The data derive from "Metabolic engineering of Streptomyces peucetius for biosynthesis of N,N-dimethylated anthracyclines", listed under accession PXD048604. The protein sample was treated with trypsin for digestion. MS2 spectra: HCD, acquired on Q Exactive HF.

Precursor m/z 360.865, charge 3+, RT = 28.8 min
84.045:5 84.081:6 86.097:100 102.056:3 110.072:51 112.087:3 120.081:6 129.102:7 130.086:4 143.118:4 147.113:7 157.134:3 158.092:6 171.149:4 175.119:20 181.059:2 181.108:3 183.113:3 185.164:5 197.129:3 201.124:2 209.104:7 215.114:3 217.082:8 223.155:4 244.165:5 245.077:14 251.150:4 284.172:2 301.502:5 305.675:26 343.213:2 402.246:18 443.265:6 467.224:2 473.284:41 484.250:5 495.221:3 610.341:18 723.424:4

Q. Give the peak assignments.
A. y1 (175.12), y4 (402.25), y5 (473.28), y6 (610.34), y6++ (305.68), y7 (723.42), y9++ (484.25), y1-NH3 (158.09), y2-NH3 (215.11), a2 (201.12), int(HA-CO) (181.11), int(HA) (209.10), int(DE-CO) (217.08), int(LH-CO) (223.16), int(DE) (245.08), int(LH) (251.15), int(DELH) (495.22), Imm-E-H2O (84.05), Imm-L/I (86.10), Imm-E (102.06), Imm-H (110.07), Imm-R-NH3 (112.09)

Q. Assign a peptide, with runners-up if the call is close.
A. IDELHAGLGR, 0.99

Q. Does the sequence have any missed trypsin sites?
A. Count: 0.

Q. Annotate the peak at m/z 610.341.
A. The ion observed at m/z 610.341 is y6. It represents the last 6 residues (HAGLGR), charge 1+.